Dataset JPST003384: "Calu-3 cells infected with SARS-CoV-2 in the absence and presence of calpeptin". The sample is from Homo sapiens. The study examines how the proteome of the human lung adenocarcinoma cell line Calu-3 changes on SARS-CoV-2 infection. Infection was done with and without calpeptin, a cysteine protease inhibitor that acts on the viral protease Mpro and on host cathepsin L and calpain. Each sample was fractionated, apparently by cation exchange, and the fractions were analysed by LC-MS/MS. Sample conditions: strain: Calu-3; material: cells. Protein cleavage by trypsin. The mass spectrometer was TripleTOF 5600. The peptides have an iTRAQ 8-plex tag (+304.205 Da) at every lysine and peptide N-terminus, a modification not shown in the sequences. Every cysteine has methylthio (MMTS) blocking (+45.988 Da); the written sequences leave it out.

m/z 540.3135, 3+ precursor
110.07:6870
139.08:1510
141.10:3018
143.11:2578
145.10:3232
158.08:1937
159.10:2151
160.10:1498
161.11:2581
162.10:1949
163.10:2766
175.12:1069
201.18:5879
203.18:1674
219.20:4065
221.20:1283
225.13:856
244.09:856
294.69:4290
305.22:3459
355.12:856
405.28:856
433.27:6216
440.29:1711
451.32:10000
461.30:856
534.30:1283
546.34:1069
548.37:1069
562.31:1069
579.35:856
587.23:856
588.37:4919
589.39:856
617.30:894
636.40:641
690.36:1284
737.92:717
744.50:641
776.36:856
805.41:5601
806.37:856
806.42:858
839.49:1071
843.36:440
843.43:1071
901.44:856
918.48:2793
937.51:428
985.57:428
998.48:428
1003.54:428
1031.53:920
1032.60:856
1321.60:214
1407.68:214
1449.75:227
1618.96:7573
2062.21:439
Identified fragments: {"451.32": "y1+", "110.07": "immonium H", "433.27": "b1+", "805.41": "b4+", "588.37": "y2+", "294.69": "y2++", "918.48": "b5+", "690.36": "b3+", "534.30": "parent-H2O+++", "562.31": "b2+", "405.28": "a1+", "901.44": "b5-NH3+"}
Candidates:
1) QEQDLLHK	99%
Mods: only the fixed ones; Chemical formula: C57[13C]14H119N19[15N]2O21; Calculated monoisotopic mass: 1617.9300 Da; Mass error: -7.0 ppm; From protein: Myb-binding protein 1A (MYBBP1A, Q9BQG0); Position in protein: 867-874; Protein's organism: Homo sapiens; Residues the ladder does not order: none